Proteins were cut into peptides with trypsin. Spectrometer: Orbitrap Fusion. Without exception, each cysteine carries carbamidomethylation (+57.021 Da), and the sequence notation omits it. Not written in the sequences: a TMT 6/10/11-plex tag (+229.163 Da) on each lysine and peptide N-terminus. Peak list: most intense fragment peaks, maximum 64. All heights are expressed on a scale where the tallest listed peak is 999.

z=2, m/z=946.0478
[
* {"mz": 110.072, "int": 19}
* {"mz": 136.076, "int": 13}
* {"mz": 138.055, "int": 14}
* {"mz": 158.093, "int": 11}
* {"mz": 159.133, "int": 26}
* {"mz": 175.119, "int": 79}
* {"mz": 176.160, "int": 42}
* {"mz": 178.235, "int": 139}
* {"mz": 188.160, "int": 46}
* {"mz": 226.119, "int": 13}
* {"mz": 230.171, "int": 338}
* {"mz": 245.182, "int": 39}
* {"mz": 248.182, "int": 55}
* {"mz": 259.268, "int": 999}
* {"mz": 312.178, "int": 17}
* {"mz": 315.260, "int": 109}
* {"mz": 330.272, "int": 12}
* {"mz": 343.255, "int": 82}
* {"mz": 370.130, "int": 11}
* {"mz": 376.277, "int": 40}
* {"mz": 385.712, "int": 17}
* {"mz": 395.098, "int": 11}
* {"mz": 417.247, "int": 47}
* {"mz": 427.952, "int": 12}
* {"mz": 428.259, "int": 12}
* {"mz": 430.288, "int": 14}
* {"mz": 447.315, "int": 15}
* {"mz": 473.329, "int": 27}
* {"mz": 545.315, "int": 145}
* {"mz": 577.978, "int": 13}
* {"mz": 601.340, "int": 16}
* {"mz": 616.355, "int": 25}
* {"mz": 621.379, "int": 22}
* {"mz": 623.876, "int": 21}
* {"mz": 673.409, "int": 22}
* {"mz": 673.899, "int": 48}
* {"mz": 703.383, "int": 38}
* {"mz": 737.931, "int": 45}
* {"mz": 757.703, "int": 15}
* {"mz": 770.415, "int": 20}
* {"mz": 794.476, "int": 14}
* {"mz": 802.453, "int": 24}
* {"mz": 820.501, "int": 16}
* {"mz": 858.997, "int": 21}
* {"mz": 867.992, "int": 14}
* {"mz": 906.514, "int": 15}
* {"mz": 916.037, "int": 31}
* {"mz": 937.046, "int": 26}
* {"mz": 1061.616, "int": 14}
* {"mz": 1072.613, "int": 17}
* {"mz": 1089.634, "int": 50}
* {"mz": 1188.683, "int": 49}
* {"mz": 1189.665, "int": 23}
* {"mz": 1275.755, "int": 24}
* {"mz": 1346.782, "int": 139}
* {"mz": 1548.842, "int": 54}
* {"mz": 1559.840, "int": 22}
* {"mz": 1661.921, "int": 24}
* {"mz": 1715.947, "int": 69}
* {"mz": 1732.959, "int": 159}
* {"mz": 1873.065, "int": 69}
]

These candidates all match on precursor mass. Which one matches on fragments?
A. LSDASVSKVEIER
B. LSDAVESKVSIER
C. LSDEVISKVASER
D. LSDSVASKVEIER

Select A (LSDASVSKVEIER). Per candidate, the matched b and y ions number 17 for A, 13 for B, 9 for C and 15 for D.

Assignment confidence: 99%
Marked peaks: y1-NH3 = 158.09 | y1 = 175.12 | cleaved tag = 230.17 | a1 = 315.26 | b1 = 343.26 | y3 = 417.25 | b2 = 430.29 | b3 = 545.32 | b4 = 616.36 | b8++ = 623.88 | b9++ = 673.41 | y10++ = 673.90 | b5 = 703.38 | b10++ = 737.93 | b11++ = 794.48 | b6 = 802.45 | b12++ = 859.00 | parent-H2O++ = 937.05 | y7-NH3 = 1072.61 | y9 = 1275.76 | y10 = 1346.78 | y12 = 1548.84